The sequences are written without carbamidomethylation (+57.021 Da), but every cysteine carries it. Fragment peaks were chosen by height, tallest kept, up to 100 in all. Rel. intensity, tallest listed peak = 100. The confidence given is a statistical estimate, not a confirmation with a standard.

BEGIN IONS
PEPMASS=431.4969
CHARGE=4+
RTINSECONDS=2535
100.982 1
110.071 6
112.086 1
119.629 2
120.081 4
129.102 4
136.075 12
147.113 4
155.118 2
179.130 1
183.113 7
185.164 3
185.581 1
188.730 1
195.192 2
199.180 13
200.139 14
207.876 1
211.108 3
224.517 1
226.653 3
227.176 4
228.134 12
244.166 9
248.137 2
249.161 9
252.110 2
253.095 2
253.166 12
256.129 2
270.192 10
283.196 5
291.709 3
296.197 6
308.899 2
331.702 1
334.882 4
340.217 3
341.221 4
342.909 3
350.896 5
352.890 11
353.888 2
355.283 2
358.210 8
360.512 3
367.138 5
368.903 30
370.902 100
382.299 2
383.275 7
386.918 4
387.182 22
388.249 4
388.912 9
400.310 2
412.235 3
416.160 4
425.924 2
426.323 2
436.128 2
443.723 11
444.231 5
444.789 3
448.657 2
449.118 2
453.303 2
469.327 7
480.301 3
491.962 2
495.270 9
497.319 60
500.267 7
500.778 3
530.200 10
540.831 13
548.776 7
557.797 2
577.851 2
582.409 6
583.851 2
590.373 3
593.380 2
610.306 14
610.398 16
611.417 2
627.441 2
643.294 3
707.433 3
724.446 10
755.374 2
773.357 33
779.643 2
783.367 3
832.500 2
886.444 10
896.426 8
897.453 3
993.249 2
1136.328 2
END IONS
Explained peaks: 147.113 -> y1 +K, 244.166 -> y2 +P, 358.210 -> y3 +N, 495.270 -> y4 +H, 248.137 -> y4++, 773.357 -> y6 +YD, 387.182 -> y6++, 886.444 -> y7 +I, 443.723 -> y7++, 500.267 -> y8++ +L, 270.192 -> b2 +LR, 383.275 -> b3 +I, 497.319 -> b4 +N, 249.161 -> b4++, 610.398 -> b5 +L, 724.446 -> b6 +N, 129.102 -> y1-H2O, 548.776 -> y9-NH3++, 253.166 -> b2-NH3, 480.301 -> b4-NH3, 593.380 -> b5-NH3, 355.283 -> a3, 469.327 -> a4, 582.409 -> a5, 199.180 -> int LI-CO, 200.139 -> int IN-CO, 227.176 -> int LI, 228.134 -> int IN, 252.110 -> int HN, 253.095 -> int DH, 367.138 -> int DHN, 530.200 -> int YDHN, 110.071 -> immonium H, 112.086 -> immonium R-NH3, 136.075 -> immonium Y
Interpretation: LRINLNLIYDHNPK
Conf.: secure
Mods: none | Chemical formula: C78H127N23O21 | Monoisotopic mass: 1721.9577 Da | Bonds covered: 11 of 13 | Order taken from the database: L1-R2, Y9-D10

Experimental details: Origin (species): Homo sapiens. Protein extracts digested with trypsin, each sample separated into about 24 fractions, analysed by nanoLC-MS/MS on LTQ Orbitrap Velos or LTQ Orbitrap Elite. Enzyme: trypsin. Frag. method: HCD.